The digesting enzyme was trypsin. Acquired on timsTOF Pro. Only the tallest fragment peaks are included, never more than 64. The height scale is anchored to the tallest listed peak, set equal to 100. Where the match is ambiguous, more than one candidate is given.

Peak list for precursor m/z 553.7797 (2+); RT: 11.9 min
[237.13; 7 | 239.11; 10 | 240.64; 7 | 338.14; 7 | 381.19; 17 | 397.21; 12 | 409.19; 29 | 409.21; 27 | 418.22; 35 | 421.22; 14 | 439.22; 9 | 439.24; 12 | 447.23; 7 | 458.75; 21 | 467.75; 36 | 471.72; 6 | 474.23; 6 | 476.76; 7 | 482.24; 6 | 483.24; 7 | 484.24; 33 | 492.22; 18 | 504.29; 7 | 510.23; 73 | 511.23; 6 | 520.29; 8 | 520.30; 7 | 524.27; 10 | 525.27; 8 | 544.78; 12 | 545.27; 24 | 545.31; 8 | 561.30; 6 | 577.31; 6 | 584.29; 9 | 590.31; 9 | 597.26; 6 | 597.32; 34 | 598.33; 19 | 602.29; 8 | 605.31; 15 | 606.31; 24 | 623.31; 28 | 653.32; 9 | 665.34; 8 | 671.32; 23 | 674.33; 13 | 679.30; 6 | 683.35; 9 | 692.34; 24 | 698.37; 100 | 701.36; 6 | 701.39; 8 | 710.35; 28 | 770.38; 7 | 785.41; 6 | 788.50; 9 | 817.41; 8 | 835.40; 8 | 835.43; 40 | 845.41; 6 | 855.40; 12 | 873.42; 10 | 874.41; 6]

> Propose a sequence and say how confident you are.
GDVHTLSYSK
Assignment confidence: 99%

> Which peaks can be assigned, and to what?
698.37 y6, 510.23 b5, 835.43 y7, 467.75 y8++, 418.22 y7++, 597.32 y5, 484.24 y4, 409.19 b4, 710.35 b7, 623.31 b6, 409.21 y7-H2O++, 692.34 b7-H2O, 545.27 precursor-NH3++, 458.75 y8-H2O++, 492.22 b5-H2O, 381.19 a4, 605.31 b6-H2O, 397.21 y3, 855.40 b8-H2O, 544.78 precursor-H2O++, 873.42 b8, 239.11 HT internal, 525.27 y9++, 817.41 y7-H2O, 237.13 VH internal, 471.72 b9-H2O++, 482.24 a5

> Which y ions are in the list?
y3, y4, y5, y6, y7, y8 and y9.

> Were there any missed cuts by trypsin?
Zero missed sites.